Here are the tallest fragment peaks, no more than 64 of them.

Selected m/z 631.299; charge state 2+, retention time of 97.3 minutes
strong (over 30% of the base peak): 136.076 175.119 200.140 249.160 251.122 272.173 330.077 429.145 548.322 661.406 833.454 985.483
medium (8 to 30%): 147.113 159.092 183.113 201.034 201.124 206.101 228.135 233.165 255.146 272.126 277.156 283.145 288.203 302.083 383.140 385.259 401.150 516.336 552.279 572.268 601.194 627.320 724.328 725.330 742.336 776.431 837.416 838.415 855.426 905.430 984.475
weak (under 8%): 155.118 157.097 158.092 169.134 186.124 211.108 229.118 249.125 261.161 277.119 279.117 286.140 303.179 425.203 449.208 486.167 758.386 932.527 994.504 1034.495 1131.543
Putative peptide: C(pyrocam)GEVGDIYIPR (likely)
Observed mass: 1260.583 Da
Annotation: y1 +R 175.119, y2 +P 272.173, y3 +I 385.259, y4 +Y 548.322, y5 +I 661.406, y6 +D 776.431, y7 +G 833.454, y8 +V 932.527, b2 +C(pyrocam)G 201.034, b3 +E 330.077, b4 +V 429.145, b5 +G 486.167, b6 +D 601.194, y1-17 158.092, y2-17 255.146, a3 302.083, a4 401.150, int VG 157.097, int EV-28 201.124, int EV-18 211.108, int EV 229.118, int IY-28 249.160, int VGD 272.126, int IY 277.156, int GEV 286.140, int GDIY 449.208, immonium Y 136.076

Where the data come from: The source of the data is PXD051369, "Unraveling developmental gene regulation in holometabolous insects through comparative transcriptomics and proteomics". Organism: Bombyx mori. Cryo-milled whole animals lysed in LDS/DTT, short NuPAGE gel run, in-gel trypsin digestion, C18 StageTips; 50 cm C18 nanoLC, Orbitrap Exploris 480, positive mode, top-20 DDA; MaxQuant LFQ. Recorded for this sample: material: whole animal; time: pupa, day 3 post-pupation; stage: pupa. Enzymatic digestion was performed using trypsin. Mass spectrometer: Orbitrap Exploris 480. Fragmentation method: HCD.